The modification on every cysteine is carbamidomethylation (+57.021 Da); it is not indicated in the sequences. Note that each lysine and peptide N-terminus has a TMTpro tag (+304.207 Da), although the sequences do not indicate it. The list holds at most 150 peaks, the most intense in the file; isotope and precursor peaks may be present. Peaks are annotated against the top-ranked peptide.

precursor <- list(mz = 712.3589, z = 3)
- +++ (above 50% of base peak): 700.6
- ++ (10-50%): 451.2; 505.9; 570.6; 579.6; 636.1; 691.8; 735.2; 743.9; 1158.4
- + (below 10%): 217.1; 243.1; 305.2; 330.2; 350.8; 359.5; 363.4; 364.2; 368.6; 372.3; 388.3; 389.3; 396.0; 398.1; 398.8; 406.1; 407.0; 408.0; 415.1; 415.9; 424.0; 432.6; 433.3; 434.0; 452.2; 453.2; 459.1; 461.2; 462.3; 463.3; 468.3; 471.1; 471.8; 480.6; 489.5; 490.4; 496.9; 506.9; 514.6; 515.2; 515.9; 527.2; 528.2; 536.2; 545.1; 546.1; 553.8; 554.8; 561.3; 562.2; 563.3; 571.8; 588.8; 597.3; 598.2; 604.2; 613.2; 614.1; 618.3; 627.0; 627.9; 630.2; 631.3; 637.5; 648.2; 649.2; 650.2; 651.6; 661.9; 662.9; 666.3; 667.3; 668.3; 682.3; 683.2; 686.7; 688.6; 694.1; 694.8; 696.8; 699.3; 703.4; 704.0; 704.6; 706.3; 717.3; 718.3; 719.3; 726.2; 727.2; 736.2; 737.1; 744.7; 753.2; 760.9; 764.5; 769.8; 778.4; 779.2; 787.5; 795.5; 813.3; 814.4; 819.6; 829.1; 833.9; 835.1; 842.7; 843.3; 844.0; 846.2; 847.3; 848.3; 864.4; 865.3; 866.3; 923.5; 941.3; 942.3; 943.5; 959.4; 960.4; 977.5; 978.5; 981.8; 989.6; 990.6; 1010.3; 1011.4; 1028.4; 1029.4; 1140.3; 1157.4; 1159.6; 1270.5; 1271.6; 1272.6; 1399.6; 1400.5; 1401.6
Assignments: {"451.2": "y1", "452.2": "y1 iso1", "468.3": "b1", "505.9": "b6-H2O^2", "514.6": "b6^2", "562.2": "y2", "563.3": "y2 iso1", "570.6": "b7-H2O^2 or b7-NH3^2", "579.6": "b7^2", "597.3": "b2", "636.1": "b8^2", "649.2": "y3", "650.2": "y3 iso1", "691.8": "b9-H2O^2 or b9-NH3^2", "700.6": "b9^2", "726.2": "b3", "735.2": "b10-H2O^2 or b10-NH3^2", "743.9": "b10^2", "769.8": "y11^2", "813.3": "b4", "814.4": "b4 iso1", "842.7": "b12^2", "865.3": "y5", "866.3": "y5 iso1", "941.3": "b5", "978.5": "y6", "1028.4": "b6", "1029.4": "b6 iso1", "1157.4": "b7", "1270.5": "b8"}
Candidates:
  YEESQSELESSQ[-17.0265]K | moderate, 65%
  another sequence or form | very low, 35%
Neutral mass: 2134.055 Da

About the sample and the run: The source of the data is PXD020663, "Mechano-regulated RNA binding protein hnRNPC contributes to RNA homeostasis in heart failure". Sample species: Homo sapiens. The protease here was trypsin. Peptides were fragmented with CID and the spectra were recorded on Orbitrap Fusion Lumos. Fragment tolerance: 0.5 m/z.